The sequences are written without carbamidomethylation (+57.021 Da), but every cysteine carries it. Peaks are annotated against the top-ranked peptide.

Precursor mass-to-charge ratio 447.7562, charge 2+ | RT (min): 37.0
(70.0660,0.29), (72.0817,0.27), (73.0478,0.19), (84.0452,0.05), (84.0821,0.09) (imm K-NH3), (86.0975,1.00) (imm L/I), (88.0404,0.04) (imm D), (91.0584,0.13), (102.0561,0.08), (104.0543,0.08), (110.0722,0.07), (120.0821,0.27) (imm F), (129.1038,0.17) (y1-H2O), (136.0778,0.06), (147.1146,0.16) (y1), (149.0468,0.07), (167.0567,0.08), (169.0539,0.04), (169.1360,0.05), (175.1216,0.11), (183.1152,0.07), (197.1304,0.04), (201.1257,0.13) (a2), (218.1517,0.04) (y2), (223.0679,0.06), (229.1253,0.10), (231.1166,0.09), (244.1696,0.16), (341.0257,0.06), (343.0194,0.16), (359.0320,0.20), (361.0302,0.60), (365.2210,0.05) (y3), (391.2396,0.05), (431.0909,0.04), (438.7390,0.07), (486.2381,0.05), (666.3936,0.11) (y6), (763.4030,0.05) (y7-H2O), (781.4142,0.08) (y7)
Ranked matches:
1. LDTSLFAK: 90%
PTMs: none; Elemental formula: C41H67N9O13; Precursor error: +13.4 ppm; Bonds covered: 5 of 7; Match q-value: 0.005; Source protein: Splicing factor 3A subunit 3 (SF3A3, Q12874); Protein positions: 296-303; Observed mass: 893.498 Da; Peptide ends: one end was not made by the enzyme

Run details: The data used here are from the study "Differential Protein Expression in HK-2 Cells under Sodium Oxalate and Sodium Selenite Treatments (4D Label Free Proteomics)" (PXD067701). Source species: Homo sapiens. The sample: strain: HK-2; material: cells. Digestion of the proteins employed trypsin. The instrument in this experiment was Q Exactive; ions were fragmented by HCD.